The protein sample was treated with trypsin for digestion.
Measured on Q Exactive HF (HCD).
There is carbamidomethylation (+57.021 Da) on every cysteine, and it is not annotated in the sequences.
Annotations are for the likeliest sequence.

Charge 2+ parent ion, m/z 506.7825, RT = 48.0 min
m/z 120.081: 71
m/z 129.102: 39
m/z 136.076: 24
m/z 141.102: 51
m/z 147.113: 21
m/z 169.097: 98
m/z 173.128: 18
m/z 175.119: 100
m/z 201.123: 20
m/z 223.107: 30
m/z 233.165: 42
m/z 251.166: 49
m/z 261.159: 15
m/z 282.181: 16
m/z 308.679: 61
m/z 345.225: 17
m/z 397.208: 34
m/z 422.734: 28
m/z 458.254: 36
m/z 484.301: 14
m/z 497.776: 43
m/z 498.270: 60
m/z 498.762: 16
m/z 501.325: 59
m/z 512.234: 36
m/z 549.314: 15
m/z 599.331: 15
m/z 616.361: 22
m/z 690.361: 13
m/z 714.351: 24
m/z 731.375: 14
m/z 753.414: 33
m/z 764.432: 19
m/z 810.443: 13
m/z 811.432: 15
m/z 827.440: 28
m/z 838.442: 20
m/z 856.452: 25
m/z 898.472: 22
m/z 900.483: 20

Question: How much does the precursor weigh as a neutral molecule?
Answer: 1011.550 Da, calculated as (m/z − 1.00728) × 2.

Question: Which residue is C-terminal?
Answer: Arginine, symbol R.

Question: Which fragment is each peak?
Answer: y1 +R at 175.119, y4 +GLR at 501.325, y4++ at 251.166, y5++ +D at 308.679, y6 +D at 731.375, y7++ +I at 422.734, y8++ +A at 458.254, b2 +PA at 169.097, b3 +I at 282.181, b4 +D at 397.208, b5 +D at 512.234, b8 +GLR at 838.442, y4-NH3 at 484.301, y5-NH3 at 599.331, y6-NH3 at 714.351, y7-NH3 at 827.440, y8-NH3 at 898.472, a2 at 141.102, a8 at 810.443, precursor-H2O++ at 497.776, precursor-NH3++ at 498.270

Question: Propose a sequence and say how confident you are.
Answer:
1. PAIDDGLRR - confident, 99%

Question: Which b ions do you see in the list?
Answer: b2, b3, b4, b5 and b8.